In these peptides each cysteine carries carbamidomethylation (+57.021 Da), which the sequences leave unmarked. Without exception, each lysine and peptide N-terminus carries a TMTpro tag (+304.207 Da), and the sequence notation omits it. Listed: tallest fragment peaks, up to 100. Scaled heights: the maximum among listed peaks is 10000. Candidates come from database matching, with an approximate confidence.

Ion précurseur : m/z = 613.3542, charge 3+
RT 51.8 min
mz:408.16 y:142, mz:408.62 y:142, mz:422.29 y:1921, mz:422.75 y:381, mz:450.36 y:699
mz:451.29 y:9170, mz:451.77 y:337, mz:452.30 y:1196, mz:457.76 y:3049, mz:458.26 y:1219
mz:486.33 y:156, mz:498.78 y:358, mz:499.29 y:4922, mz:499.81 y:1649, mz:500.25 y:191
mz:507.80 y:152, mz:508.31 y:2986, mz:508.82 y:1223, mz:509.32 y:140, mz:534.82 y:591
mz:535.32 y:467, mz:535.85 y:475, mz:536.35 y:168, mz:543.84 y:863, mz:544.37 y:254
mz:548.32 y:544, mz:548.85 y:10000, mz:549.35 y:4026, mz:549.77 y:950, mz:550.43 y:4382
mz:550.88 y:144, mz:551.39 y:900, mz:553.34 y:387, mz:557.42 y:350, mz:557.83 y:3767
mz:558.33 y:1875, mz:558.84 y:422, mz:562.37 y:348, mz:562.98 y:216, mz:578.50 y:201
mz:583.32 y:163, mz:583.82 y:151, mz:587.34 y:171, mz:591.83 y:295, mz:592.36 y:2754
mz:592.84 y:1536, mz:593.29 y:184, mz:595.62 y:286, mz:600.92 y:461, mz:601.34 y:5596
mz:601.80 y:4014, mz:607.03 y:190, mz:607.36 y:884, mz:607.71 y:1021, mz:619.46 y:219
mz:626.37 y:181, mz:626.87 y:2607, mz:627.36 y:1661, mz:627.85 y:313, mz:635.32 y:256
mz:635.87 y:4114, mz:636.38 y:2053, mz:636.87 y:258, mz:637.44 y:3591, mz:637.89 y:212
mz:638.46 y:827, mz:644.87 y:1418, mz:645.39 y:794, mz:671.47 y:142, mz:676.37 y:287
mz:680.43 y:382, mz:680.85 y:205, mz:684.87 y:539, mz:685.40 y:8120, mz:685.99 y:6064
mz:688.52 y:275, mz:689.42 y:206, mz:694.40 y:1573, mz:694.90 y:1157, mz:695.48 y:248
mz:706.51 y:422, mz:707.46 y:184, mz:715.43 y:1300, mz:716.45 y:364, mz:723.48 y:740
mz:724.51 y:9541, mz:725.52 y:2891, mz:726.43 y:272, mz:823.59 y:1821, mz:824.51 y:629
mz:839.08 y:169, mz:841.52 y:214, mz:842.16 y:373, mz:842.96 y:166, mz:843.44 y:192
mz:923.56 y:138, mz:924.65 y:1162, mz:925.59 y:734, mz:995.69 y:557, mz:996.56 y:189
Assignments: 422.29 is b(4)²⁺; 451.29 is y(1); 457.76 is b(5)²⁺; 499.29 is b(6)-H2O²⁺; 508.31 is b(6)²⁺; 548.85 is b(7)-H2O²⁺; 550.43 is y(2); 557.83 is b(7)²⁺; 562.37 is y(8)²⁺; 578.50 is b(2); 592.36 is b(8)-H2O²⁺; 601.34 is b(8)²⁺; 607.71 is precursor-H2O³⁺; 619.46 is y(3)-H2O; 635.87 is b(9)-H2O²⁺; 637.44 is y(3); 644.87 is b(9)²⁺; 685.40 is b(10)-H2O²⁺; 694.40 is b(10)²⁺; 706.51 is y(4)-H2O; 707.46 is y(4)-H2O M+1; 715.43 is b(3); 716.45 is b(3) M+1; 724.51 is y(4); 725.52 is y(4) M+1; 823.59 is y(5); 824.51 is y(5) M+1; 924.65 is y(6); 925.59 is y(6) M+1; 995.69 is y(7); 996.56 is y(7) M+1
Interpretation: WSHQATVSSVK
How sure: confident, 99%
Elemental formula: C70[13C]14H134N18[15N]4O23
Monoisotopic mass: 1837.0343 Da
Precursor mass error: +3.5 ppm
Share of listed intensity explained: 64%
Backbone bonds with an ion: 9 of 10
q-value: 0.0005
From protein: Glutathione peroxidase (GPX5, F6Q074)
Location: 198-208
Taxon: Macaca mulatta
Observed mass: 1837.041 Da
Order not shown by the fragments: W1-S2

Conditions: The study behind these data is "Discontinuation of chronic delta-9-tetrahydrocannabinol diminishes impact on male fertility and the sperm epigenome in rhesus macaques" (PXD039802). organism=Macaca mulatta. Peptides were generated by digestion with trypsin. The mass spectrometer was Orbitrap Fusion. Fragment m/z values are accurate only to about 0.5.